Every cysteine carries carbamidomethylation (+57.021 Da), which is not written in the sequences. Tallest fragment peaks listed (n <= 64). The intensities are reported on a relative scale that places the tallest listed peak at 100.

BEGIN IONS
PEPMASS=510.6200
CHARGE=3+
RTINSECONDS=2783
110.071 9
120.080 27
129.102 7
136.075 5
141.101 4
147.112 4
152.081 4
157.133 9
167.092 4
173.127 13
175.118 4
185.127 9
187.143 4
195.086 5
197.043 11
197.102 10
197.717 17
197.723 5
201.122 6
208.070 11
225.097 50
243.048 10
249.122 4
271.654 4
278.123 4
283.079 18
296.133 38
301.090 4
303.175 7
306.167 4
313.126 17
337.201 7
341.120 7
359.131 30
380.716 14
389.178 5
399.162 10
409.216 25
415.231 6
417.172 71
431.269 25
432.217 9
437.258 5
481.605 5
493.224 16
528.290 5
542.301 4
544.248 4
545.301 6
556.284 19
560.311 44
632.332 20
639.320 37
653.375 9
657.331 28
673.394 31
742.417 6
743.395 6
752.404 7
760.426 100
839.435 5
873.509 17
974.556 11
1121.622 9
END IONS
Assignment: SHAIFTISLEQRK
Posterior probability: 45%
Other possibilities: SHAIFTISIEQRK (45%)
The sequence fits with Ile and with Leu.
Identified fragments, assuming the first:
| m/z | ion |
|---|---|
| 110.071 | immonium H |
| 120.080 | immonium F |
| 129.102 | y1-H2O |
| 147.112 | y1 |
| 157.133 | AI-CO internal |
| 173.127 | IS-CO internal |
| 185.127 | AI internal |
| 197.102 | a2 |
| 201.122 | IS internal |
| 225.097 | b2 |
| 249.122 | FT internal |
| 271.654 | y4-H2O++ |
| 278.123 | b3-H2O |
| 296.133 | b3 |
| 337.201 | y5++ |
| 380.716 | y6++ |
| 409.216 | b4 |
| 431.269 | y3 |
| 437.258 | y7++ |
| 481.605 | y12+++ |
| 528.290 | a5 |
| 542.301 | y4-H2O |
| 556.284 | b5 |
| 560.311 | y4 |
| 639.320 | b6-H2O |
| 653.375 | y11++ |
| 657.331 | b6 |
| 673.394 | y5 |
| 742.417 | y6-H2O |
| 743.395 | y6-NH3 |
| 752.404 | b7-H2O |
| 760.426 | y6 |
| 839.435 | b8-H2O |
| 873.509 | y7 |
| 974.556 | y8 |
| 1121.622 | y9 |

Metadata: The biological material was derived from Homo sapiens. Conditions of this sample: strain: HEK293; material: cells; method: SILAC labelling; fraction: 06. The peptides result from digestion with trypsin. The experiment used HCD for fragmentation.